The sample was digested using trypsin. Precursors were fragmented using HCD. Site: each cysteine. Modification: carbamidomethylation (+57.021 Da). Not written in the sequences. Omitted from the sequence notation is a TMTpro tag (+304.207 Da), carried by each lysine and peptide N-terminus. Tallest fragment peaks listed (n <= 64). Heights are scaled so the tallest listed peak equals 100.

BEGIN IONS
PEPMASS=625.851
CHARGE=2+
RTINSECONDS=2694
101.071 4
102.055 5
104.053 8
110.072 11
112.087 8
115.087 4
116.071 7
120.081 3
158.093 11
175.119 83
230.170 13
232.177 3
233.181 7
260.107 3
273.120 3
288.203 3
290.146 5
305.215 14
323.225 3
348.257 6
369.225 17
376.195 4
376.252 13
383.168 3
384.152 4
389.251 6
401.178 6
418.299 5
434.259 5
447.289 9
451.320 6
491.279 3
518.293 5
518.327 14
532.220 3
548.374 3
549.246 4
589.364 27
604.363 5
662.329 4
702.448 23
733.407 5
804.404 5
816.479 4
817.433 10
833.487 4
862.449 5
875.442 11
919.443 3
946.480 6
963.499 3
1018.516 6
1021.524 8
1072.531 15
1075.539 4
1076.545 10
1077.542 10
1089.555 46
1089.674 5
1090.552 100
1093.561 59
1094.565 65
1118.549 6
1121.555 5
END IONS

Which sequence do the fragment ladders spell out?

Precursor neutral mass is 1249.687 Da (m/z 625.851, charge state 2+).

y ladder as read from the C-terminus, with water plus a proton (19.018) as the base:
y1 175.119: +156.101 = R
y2 290.146: +115.027 = D
y4 549.246: +259.100 = a mass that would fit C(+57.02) + V, or M + Q
y5 662.329: +113.083 = L/I
y7 804.404: +142.075 = tentatively A + A
y8 875.442: +71.038 = A
What is left from the last y ion to MH+: 375.25 = A with the terminal +304.21

b ions read from the N-terminal end; the starting point is a proton (1.007):
b1 376.252: +375.245 = A with the terminal +304.21
b2 447.289: +71.037 = A
b3 518.327: +71.038 = A
b4 589.364: +71.037 = A
b5 702.448: +113.084 = L/I
b6 833.487: +131.039 = M
What remains between the final b ion and the whole peptide (MH+, less water)? 399.20 = residues left unassigned

Across the two ladders, b 833.487 to the complement of y 290.146: 128.07 = Q

For the matched peptide, AAAALMQDR, the calculated mass is 1249.677 Da. The mass differences alone cannot distinguish L from I.

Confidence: 90%
Explained peaks: y1 (175.12), b4 (589.36), b5 (702.45), b3 (518.33), intact tag (305.22), b1 (376.25), y8 (875.44), y1-NH3 (158.09), b2 (447.29), Imm-M (104.05), Imm-R-NH3 (112.09), y3-NH3 (401.18), a1 (348.26), y7 (804.40), y2 (290.15), y4 (549.25), b6 (833.49), y5 (662.33), Imm-Q (101.07), y4-NH3 (532.22), y2-NH3 (273.12)